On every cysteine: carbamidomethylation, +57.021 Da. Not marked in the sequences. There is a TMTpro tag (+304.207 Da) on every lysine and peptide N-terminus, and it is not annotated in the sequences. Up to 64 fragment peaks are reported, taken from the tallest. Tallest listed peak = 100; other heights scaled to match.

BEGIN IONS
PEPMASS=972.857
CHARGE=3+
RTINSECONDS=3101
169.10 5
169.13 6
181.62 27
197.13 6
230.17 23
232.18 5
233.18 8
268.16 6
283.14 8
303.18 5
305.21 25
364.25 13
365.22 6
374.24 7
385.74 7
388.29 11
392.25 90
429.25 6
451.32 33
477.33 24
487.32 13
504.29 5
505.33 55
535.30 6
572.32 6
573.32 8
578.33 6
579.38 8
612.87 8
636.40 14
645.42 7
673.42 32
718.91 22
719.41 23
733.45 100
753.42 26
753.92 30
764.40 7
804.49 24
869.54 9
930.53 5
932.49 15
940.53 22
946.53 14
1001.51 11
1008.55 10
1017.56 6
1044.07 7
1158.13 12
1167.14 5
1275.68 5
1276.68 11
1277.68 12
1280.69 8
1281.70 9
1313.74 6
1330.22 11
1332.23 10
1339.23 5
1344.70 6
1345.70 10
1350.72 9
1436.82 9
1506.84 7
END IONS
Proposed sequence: SLPAPVAQRPDS[Phospho]PGGGLQAPGQK - 0.99
Modifications: phosphorylation on S12
Chemical formula: C112[13C]14H209N32[15N]4O40P
Explained intensity: 64%
Bonds covered: 12 of 22
Protein: Intracellular hyaluronan-binding protein 4 (HABP4, Q5JVS0)
Protein's organism: Homo sapiens
Peak labels:
169.10,internal-PA
169.13,internal-PV-CO
197.13,internal-PV
268.16,internal-APV
283.14,internal-PGQ
305.21,whole tag
364.25,a1+
365.22,internal-PAPV
392.25,b1+
451.32,y1+
477.33,a2+
487.32,b2-H2O+
505.33,b2+
579.38,y2+
612.87,b9++
636.40,y3+
645.42,a4+
673.42,b4+
718.91,b11++
719.41,b11++ M+1
733.45,y4+
753.42,b12-H3PO4++
753.92,b12-H3PO4++ M+1
804.49,y5+
869.54,b6+
1313.74,y11+
1436.82,b11+

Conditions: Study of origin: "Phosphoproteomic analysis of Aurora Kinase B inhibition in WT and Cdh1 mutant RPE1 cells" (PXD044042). Organism(s): Homo sapiens. Experimental condition: strain: RPE1; material: cells; tmt mix: wild type and Cdh1 mutant, barasertib and untreated. The enzyme used for digestion was trypsin. For these measurements the instrument was Orbitrap Eclipse and fragmentation was done by HCD.